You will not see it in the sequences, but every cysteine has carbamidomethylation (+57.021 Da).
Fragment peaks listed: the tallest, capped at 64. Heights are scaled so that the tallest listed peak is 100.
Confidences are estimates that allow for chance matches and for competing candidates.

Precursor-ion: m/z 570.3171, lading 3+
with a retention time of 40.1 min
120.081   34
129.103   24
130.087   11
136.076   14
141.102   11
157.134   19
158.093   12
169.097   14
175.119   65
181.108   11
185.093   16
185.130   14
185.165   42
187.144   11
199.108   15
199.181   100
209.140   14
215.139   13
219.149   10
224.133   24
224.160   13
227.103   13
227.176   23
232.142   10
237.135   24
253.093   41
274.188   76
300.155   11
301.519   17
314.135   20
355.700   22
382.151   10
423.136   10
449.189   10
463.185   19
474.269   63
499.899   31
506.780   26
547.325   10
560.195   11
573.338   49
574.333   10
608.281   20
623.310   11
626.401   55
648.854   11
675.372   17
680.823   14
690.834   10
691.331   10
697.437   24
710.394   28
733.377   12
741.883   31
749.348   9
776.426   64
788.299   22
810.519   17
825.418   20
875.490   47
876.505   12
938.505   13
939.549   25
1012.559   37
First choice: LLADNGLHVTQATLSR
Certainty: confident, 99%
Molecular formula: C73H125N23O24
Calculated mass: 1707.9268 Da
Precursor mass error: +1.6 ppm
Matched intensity: 31%
Neutral mass: 1707.929 Da
Order not fixed by the main ion series: A3-D4, N5-L7, A12-S15
Ion assignments: 175.119 -> y1 | 547.325 -> y5 | 675.372 -> y6 | 776.426 -> y7 | 875.490 -> y8 | 1012.559 -> y9 | 506.780 -> y9(2+) | 648.854 -> y12(2+) | 741.883 -> y14(2+) | 227.176 -> b2 | 158.093 -> y1-17 | 733.377 -> y14-17(2+) | 199.181 -> a2 | 300.155 -> internal LAD
Probably co-isolated: LVHDFCLDHVAEVR (3+, m/z 570.62): 274.188 -> y2 | 474.269 -> y4 | 573.338 -> y5 | 710.394 -> y6 | 825.418 -> y7 | 938.505 -> y8

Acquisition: The sample under study is from Streptomyces peucetius subsp. caesius. The sample was digested using trypsin. The instrument in this experiment was Q Exactive HF; ions were fragmented by HCD.